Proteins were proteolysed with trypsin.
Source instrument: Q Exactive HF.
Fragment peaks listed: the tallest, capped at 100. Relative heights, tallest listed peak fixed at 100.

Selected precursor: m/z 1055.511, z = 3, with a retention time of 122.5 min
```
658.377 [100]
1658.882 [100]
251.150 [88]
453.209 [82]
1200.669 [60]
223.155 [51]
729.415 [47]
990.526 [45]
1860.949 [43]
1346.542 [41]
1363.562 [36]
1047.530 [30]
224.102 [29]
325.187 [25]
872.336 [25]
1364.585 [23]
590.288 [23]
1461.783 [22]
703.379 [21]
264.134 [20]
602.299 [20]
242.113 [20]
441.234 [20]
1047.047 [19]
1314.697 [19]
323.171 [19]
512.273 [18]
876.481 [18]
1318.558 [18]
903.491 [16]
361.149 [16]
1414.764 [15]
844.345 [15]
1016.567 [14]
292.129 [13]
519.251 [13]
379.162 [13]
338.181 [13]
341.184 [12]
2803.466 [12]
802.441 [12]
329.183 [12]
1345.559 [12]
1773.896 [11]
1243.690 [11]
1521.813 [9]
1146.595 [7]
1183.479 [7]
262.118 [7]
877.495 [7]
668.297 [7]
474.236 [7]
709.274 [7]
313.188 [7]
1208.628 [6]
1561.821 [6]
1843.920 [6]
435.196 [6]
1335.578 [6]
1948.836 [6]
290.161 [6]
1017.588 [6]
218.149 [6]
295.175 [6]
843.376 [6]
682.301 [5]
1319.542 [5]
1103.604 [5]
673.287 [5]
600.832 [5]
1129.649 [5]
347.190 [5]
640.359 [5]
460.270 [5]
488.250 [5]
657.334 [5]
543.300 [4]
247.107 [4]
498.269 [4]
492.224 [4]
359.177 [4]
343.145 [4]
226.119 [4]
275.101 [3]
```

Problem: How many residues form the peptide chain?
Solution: 28 residues.

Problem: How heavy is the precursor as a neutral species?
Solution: The expression (m/z − 1.00728) × 3 evaluates to 3163.511 Da.

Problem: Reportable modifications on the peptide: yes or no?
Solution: Yes, modified as follows: carbamidomethylation on C9.

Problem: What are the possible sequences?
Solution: QYSLPQHEC(+57.02)GYPGSVFNPLNFAPTLEAK, secure, 99%

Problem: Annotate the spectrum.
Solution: y2 at 218.149 | int. PGS-18 at 224.102 | int. PGS at 242.113 | a2 at 264.134 | b2-17 at 275.101 | b2 at 292.129 | int. NPL at 325.187 | y3-18 at 329.183 | int. PGSV at 341.184 | y3 at 347.190 | b3-18 at 361.149 | b3 at 379.162 | int. PTLE at 441.234 | y4 at 460.270 | b4-18 at 474.236 | int. PGSVF at 488.250 | b8^2 at 492.224 | int. PTLEA at 512.273 | y10-18^2 at 543.300 | y11^2 at 600.832 | y6-18 at 640.359 | y6 at 658.377 | b11-18^2 at 673.287 | b11^2 at 682.301 | int. PQHEC(+57.02)G at 709.274 | y7 at 729.415 | b15-18^2 at 843.376 | y8 at 876.481 | y9 at 990.526 | y10 at 1103.604 | b10-17 at 1183.479 | y11 at 1200.669 | y12 at 1314.697 | a11 at 1335.578 | b11-18 at 1345.559 | b11-17 at 1346.542 | b11 at 1363.562 | y13 at 1461.783
Likely also present: HLSDPFGNNLLTVIAGSAER (2+, m/z 1056.05): b2 at 251.150 | b3 at 338.181 | b4 at 453.209 | y5 at 519.251 | y6 at 590.288 | y8 at 802.441 | y9 at 903.491 | y10 at 1016.567 | y11 at 1129.649 | y12 at 1243.690 | y14 at 1414.764 | y15 at 1561.821 | y16 at 1658.882 | y18 at 1860.949